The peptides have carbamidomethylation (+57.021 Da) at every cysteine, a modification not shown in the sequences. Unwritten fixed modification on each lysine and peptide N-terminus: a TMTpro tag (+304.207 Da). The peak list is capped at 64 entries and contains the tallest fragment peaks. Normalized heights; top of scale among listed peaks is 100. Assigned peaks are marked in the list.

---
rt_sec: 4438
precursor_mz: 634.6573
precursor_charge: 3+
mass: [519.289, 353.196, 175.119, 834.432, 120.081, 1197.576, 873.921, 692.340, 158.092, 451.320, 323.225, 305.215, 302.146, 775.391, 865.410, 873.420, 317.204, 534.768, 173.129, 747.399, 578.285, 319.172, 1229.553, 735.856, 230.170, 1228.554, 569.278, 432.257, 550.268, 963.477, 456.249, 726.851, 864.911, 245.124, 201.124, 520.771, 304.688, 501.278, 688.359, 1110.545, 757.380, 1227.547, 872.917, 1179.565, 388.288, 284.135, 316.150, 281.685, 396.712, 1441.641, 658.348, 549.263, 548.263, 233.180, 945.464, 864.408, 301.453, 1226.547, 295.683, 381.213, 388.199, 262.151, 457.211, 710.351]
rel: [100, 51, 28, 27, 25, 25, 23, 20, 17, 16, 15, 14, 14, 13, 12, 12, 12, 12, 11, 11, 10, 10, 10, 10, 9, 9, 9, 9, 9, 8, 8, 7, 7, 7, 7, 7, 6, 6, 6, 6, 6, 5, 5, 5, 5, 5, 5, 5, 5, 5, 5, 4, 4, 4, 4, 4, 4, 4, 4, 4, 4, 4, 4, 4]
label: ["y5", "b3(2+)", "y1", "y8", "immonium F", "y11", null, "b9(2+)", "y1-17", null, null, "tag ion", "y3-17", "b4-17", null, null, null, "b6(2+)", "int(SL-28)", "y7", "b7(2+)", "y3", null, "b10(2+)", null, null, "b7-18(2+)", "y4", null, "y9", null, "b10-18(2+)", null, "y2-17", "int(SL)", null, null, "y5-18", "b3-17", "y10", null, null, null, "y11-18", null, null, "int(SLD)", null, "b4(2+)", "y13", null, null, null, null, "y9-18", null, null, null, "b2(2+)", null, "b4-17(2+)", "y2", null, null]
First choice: REDSFESLDSLGSR
P(correct): 0.99
Also possible: none
Modifications: only the fixed ones | Monoisotopic mass: 1900.9451 Da | Error: +2.6 ppm | Explained intensity: 69% | Cleavages seen: 12 of 13 | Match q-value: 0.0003 | Protein: LIM domain only 7 (Lmo7, A0AAQ4VMW3) | Protein positions: 191-204 | Residues whose order the peaks leave open: L8-D9

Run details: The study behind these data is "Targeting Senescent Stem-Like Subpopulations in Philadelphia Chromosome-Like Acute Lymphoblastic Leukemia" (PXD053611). Source organism: Mus musculus. Conditions of this sample: run type: fraction series; material: leukemia cells from xenograft; health: CRLF2-rearranged Ph-like B-cell acute lymphoblastic leukemia; treatment: ruxolitinib in vivo; extract: TiO2 phosphopeptide enrichment; mixed channels: ruxolitinib 0, 3, 7, 28, 56 days in two xenograft models; fraction: 20. Digest: trypsin. Acquisition: HCD on Q Exactive HF.